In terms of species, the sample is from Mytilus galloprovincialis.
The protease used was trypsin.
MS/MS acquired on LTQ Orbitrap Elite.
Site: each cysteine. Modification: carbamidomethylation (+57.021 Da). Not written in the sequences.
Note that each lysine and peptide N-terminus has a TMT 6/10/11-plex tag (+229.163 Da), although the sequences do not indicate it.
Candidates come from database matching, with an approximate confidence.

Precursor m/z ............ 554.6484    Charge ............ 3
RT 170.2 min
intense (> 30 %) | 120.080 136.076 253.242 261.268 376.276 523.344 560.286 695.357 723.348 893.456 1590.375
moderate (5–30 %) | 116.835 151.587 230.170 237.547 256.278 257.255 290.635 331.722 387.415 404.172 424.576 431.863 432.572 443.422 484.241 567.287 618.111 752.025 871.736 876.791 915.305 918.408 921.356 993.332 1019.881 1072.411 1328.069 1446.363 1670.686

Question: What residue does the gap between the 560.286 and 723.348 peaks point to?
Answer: Difference 163.062, in line with tyrosine (Y) (residue mass 163.063).

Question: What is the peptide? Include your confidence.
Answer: DSAGYIGFVFK
How sure: almost certain, 99%
Lower-ranked matches: none in contention

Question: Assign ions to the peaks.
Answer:
mz,ion
120.080,imm(F)
136.076,imm(Y)
230.170,intact tag
376.276,y1
523.344,y2
560.286,b4
695.357,a5
723.348,b5
893.456,b7

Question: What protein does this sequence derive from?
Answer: Syntenin-1 (MGAL_10B005038, A0A8B6GFB3), residues 206 to 216.